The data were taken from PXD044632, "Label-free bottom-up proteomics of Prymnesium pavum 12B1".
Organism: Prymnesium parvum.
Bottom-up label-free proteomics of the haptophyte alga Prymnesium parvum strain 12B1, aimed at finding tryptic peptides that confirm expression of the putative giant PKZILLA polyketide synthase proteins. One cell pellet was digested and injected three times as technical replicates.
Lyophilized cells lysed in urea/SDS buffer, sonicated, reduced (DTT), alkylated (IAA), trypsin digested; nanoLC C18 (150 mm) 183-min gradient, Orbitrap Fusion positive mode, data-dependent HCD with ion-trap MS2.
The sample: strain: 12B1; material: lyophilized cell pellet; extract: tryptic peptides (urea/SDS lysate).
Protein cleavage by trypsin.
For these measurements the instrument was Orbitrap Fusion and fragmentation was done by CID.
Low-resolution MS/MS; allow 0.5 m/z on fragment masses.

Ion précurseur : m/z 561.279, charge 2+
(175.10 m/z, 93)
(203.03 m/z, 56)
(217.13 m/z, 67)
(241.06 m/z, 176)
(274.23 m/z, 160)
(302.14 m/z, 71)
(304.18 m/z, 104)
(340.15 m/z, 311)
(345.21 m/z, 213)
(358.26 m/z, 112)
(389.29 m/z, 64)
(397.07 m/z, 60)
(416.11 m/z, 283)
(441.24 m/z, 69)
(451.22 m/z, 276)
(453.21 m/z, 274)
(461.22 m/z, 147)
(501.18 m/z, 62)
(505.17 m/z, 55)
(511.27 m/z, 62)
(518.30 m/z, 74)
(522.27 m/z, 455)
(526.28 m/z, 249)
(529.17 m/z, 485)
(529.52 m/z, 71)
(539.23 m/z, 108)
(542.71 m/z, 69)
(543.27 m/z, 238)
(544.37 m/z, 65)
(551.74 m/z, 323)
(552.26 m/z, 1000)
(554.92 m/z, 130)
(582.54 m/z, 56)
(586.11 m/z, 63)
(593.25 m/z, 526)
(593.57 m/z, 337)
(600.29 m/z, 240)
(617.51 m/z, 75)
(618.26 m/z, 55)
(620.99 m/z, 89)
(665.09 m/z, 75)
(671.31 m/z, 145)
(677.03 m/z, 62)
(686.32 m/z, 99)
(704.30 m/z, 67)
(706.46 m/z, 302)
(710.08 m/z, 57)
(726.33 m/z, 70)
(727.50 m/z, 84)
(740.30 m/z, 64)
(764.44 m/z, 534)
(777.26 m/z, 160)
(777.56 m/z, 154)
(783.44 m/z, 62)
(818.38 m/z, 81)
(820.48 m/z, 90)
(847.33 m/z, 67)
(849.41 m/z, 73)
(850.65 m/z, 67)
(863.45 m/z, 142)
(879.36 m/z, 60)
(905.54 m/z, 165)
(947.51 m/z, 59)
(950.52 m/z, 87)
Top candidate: SEQAIAAFER
Confidence: 99%
Other possibilities: none in contention
PTMs: none | Calculated monoisotopic mass: 1120.5513 Da | Share of listed intensity explained: 50% | Cleavages seen: 8 of 9 | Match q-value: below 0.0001 | Neutral mass: 1120.543 Da | Stretches of unproven order: S1-E2
Peak labels:
ion	m/z
p-H2O²⁺	552.26
y5	593.25
b5	529.17
y4	522.27
y6	706.46
b4	416.11
y3	451.22
y8²⁺	453.21
b6	600.29
b3	345.21
y8	905.54
y7	777.26
b7	671.31
y2	304.18
y1	175.10
b8	818.38
b2	217.13
y7²⁺	389.29
b5-H2O	511.27
b9	947.51
y4-NH3	505.17